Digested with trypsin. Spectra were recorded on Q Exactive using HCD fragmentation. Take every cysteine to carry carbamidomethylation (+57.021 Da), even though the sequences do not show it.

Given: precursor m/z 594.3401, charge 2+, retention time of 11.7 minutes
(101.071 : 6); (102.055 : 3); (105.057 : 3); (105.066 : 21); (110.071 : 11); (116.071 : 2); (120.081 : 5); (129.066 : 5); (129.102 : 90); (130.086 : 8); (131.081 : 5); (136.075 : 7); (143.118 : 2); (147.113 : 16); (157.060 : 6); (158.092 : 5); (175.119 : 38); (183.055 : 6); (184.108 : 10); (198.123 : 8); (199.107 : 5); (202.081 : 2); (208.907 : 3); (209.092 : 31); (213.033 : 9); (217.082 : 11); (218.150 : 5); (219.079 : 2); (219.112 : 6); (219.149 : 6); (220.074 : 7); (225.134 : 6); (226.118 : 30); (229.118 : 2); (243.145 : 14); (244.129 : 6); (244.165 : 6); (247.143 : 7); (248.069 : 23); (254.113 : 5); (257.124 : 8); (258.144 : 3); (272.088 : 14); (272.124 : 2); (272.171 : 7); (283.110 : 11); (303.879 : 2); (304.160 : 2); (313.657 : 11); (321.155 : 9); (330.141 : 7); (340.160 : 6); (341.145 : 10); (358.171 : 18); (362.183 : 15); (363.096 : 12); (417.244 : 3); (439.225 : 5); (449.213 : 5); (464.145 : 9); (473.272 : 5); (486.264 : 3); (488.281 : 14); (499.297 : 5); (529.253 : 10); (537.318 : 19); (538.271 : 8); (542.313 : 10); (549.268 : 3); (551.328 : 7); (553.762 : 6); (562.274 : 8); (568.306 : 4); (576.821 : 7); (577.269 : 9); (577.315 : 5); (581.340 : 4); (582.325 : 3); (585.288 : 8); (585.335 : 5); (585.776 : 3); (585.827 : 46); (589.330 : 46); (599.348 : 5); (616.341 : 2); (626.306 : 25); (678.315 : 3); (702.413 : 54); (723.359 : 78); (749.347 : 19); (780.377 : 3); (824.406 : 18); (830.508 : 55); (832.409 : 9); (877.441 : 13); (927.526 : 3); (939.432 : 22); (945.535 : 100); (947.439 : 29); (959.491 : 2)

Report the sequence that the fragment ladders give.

Precursor neutral mass is 1186.666 Da (m/z 594.3401, charge state 2+).

y series | from C-terminus | start H2O + H+ (19.018):
y1 175.119: +156.101 = R
y2 304.160: +129.041 = E
y3 417.244: +113.084 = L/I
y4 488.281: +71.037 = A
y5 589.330: +101.049 = T
y6 702.413: +113.083 = L/I
y7 830.508: +128.095 = K
y8 945.535: +115.027 = D
Last y -> MH+ (whole peptide): 242.14 = a gap that may be E + L/I, or K + N (this step gives no order)

With a proton (1.007) as the starting point, the b ladder from the N-terminus reads:
b2 243.145: +242.138 = a gap that may be E + L/I, or K + N (this step gives no order)
b3 358.171: +115.026 = D
b4 486.264: +128.093 = K
b5 599.348: +113.084 = L/I

Reading, N- to C-terminus: (242.138 Da)DKLTALER (unresolved stretches are given as masses). L is written for L/I.

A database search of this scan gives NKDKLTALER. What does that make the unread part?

NK accounts for the 242.138 gap (calc. 242.138).
Whole peptide: calculated 1186.667 Da, measured 1186.666.

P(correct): 99%
Peak annotations:
102.055	imm(E)
158.092	y1-NH3
175.119	y1
225.134	b2-H2O
226.118	b2-NH3
243.145	b2
304.160	y2
340.160	b3-H2O
341.145	b3-NH3
358.171	b3
417.244	y3
473.272	y8 2+
486.264	b4
488.281	y4
537.318	y9 2+
581.340	b5-H2O
582.325	b5-NH3
585.335	precursor-H2O 2+
585.827	precursor-NH3 2+
589.330	y5
599.348	b5
702.413	y6
830.508	y7
927.526	y8-H2O
945.535	y8
Apparently also in the isolation window: SCDTPPPCPR (2+), giving b2 248.069, y2 272.171, b3 363.096, b4 464.145, y4 529.253, y5 626.306, y6 723.359, y7 824.406, y8 939.432